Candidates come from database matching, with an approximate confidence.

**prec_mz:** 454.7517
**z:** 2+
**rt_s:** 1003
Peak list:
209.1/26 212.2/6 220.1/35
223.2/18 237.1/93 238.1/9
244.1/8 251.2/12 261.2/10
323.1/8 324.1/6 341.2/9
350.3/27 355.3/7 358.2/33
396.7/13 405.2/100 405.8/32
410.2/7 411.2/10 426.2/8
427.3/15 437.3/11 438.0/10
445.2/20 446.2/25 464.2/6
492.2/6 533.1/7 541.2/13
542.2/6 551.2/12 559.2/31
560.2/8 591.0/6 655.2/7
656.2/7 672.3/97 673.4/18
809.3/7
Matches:
#1 VHINSPNK, 0.99
Modified residues: none
Precursor mass error: +1.4 ppm
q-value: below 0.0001
Peak annotations: 209.1 -> a2 | 223.2 -> y4(2+) | 237.1 -> b2 | 244.1 -> y2-NH3 | 261.2 -> y2 | 341.2 -> y3-NH3 | 350.3 -> b3 | 358.2 -> y3 | 405.2 -> y7(2+) | 445.2 -> y4 | 464.2 -> b4 | 533.1 -> b5-H2O | 541.2 -> y5-H2O | 551.2 -> b5 | 559.2 -> y5 | 560.2 -> y5 M+1 | 672.3 -> y6 | 673.4 -> y6 M+1 | 809.3 -> y7

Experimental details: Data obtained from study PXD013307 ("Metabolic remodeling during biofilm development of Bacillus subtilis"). Sampled organism(s): Bacillus subtilis subsp. subtilis NCIB 3610 = ATCC 6051 = DSM 10. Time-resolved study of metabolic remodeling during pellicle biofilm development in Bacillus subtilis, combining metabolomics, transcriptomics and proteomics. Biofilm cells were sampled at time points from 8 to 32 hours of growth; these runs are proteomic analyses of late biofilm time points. Sample conditions: strain: NCIB 3610; material: pellicle biofilm cells; time: 32 h. Digestion was done with trypsin. Fragmented using HCD. Low-resolution MS/MS; allow 0.5 m/z on fragment masses.